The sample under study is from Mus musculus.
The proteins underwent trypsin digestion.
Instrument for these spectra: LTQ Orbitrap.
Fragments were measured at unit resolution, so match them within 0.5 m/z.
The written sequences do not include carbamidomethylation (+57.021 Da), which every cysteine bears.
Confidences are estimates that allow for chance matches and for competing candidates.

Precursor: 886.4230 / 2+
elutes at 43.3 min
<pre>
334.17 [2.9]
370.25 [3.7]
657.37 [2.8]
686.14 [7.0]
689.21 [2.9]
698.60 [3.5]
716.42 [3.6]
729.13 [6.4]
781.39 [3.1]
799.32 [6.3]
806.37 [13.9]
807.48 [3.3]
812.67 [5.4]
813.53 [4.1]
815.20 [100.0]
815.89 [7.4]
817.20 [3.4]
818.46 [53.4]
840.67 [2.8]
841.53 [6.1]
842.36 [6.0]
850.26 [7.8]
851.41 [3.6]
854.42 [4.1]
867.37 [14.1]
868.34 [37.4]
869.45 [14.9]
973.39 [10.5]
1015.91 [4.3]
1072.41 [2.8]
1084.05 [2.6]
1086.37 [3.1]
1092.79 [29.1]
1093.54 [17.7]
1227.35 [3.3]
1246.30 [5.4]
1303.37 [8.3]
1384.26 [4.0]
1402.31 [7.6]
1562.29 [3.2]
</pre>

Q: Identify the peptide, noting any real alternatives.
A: AAPGTAGSSVSSICGVCGK(+6)
Match probability: 99%
Close rivals: nothing close

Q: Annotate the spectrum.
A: 686.14 = y6 | 1072.41 = y10 | 815.20 = y17++ | 1086.37 = b13 | 1402.31 = b16 +CGV | 806.37 = y17-H2O++ | 868.34 = b11-H2O or y8-H2O | 973.39 = y9 or b12 | 1303.37 = y13 or b15

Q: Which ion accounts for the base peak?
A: The identity of the m/z 815.20 peak is y17++: the last 17 residues (PGTAGSSVSSICGVCGK), charge 2+.